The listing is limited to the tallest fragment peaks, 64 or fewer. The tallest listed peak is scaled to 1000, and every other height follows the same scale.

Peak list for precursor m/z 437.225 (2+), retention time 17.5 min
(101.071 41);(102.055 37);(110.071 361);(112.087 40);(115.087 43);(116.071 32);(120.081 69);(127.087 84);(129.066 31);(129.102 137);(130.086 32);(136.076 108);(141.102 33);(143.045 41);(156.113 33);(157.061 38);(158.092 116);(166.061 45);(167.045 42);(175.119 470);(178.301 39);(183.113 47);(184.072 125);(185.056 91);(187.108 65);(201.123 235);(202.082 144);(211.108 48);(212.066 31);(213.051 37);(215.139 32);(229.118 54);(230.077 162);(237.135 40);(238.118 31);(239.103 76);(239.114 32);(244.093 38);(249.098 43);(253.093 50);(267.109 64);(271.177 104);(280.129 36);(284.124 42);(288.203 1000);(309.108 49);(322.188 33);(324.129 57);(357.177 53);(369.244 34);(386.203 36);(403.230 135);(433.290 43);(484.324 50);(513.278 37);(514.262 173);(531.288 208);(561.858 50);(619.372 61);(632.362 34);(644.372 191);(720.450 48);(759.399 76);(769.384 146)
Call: NDLQDLR
P(correct): 99%
Modifications: none | Molecular formula: C35H60N12O14 | Bond coverage: 6 of 6 | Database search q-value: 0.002 | Observed mass: 872.435 Da | Peptide ends: one end was not made by the enzyme
Peak labels: 101.071 = Q immonium, 112.087 = R-NH3 immonium, 158.092 = y1-NH3, 175.119 = y1, 201.123 = DL-CO internal, 202.082 = a2, 212.066 = b2-H2O, 213.051 = b2-NH3, 229.118 = DL internal, 230.077 = b2, 244.093 = QD internal, 271.177 = y2-NH3, 288.203 = y2, 357.177 = DLQ internal, 386.203 = y3-NH3, 403.230 = y3, 513.278 = y4-H2O, 514.262 = y4-NH3, 531.288 = y4, 644.372 = y5, 759.399 = y6

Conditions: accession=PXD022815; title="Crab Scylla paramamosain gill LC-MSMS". Material from Scylla paramamosain was analysed. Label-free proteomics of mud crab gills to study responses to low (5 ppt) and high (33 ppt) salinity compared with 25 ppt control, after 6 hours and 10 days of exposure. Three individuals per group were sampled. Proteolysis was carried out with trypsin. Mass spectrometer Orbitrap Fusion Lumos, fragmentation HCD.